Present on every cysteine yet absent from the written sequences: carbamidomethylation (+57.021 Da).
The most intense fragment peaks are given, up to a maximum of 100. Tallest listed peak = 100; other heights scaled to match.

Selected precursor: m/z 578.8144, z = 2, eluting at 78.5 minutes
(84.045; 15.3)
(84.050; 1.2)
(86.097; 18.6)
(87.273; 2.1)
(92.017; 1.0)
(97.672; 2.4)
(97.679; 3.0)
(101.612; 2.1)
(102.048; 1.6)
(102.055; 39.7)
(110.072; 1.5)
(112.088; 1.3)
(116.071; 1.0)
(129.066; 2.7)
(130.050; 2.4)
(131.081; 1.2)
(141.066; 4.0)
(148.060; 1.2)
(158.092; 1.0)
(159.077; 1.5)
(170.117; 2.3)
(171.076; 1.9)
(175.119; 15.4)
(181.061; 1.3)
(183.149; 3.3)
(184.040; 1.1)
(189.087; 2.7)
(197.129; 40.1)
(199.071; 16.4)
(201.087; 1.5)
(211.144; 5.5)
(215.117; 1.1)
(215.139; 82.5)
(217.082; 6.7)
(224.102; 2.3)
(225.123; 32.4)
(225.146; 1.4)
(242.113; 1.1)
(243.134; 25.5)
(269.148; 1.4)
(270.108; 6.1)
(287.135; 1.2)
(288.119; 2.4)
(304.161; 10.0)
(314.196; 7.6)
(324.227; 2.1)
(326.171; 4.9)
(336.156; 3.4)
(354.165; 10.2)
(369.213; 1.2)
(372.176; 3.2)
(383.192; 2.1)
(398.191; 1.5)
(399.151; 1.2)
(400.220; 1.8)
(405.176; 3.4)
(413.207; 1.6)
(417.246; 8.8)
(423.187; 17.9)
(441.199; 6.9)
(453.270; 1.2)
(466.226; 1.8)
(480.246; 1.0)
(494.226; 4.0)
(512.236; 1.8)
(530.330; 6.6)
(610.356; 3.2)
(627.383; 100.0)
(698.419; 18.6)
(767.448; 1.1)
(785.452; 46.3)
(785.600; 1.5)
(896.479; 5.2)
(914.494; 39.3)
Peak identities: y5 = 627.383, a2 = 215.139, y7 = 785.452, a1 = 102.055, y8 = 914.494, b2-H2O = 225.123, b2 = 243.134, immonium L/I = 86.097, y6 = 698.419, int ES-H2O = 199.071, y1 = 175.119, immonium E-H2O = 84.045, b3-H2O = 354.165, y2 = 304.161, y3 = 417.246, y5²⁺ = 314.196, b4-H2O = 441.199, int ES = 217.082, y4 = 530.330, int ESA-H2O = 270.108, int PL = 211.144, y8-H2O = 896.479, int SA-H2O = 141.066, int PL-CO = 183.149, b3 = 372.176, y5-NH3 = 610.356, int ES-CO = 189.087, int ESA = 288.119, int PLI = 324.227, b5-H2O = 512.236, y3-NH3 = 400.220, int SA = 159.077, immonium R-NH3 = 112.088, int SAPL = 369.213, y2-NH3 = 287.135, int SA-CO = 131.081, int PLIE = 453.270, y7-H2O = 767.448, y1-NH3 = 158.092
Suggested sequence: ELESAPLIER - confident
Elemental formula: C50H85N13O18
Monoisotopic mass: 1155.6136 Da
Mass error: +0.6 ppm
Bonds covered: 8 of 9
Taxon: Leishmania tarentolae
Observed mass: 1155.614 Da
Order not fixed by the main ion series: E1-L2

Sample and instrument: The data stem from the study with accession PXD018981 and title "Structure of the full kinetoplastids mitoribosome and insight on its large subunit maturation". The study covers Leishmania tarentolae and Trypanosoma cruzi cruzi. enzyme=trypsin. The mass spectrometer used was Q Exactive, with HCD as the fragmentation method.